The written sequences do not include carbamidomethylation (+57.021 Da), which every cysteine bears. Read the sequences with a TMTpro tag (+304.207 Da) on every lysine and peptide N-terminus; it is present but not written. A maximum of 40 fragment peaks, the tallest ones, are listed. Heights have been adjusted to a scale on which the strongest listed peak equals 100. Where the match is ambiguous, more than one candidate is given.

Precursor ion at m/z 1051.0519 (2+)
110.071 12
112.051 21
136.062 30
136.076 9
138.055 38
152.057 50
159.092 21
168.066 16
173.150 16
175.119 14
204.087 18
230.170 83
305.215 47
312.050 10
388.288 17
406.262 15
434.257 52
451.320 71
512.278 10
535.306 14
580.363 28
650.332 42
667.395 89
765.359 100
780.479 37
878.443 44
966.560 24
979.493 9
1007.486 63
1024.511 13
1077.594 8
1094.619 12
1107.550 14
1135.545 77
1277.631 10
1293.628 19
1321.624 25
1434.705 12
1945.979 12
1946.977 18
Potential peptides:
1. ETDDLEQWISEK (confident)
Modified residues: only the fixed ones | Error: +1.0 ppm | Share of listed intensity explained: 67% | Bonds covered: 11 of 11 | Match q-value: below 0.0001 | Source protein: Spectrin beta chain, erythrocytic (SPTB, P11277) | Species: Homo sapiens | Measured neutral mass: 2100.089 Da | Stretches of unproven order: none
Identified fragments:
- W immonium, 159.092
- intact tag, 305.215
- a1, 406.262
- b1, 434.257
- y1, 451.320
- b2, 535.306
- y2, 580.363
- b3, 650.332
- y3, 667.395
- b4, 765.359
- y4, 780.479
- b5, 878.443
- y5, 966.560
- a6, 979.493
- b6, 1007.486
- y6-NH3, 1077.594
- y6, 1094.619
- a7, 1107.550
- b7, 1135.545
- a8, 1293.628
- b8, 1321.624
- b9, 1434.705

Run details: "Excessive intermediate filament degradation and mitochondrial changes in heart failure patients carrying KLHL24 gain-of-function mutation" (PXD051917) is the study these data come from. Sample organism: Homo sapiens. enzyme=trypsin. Instrument: Orbitrap Exploris 480 (fragmentation by HCD).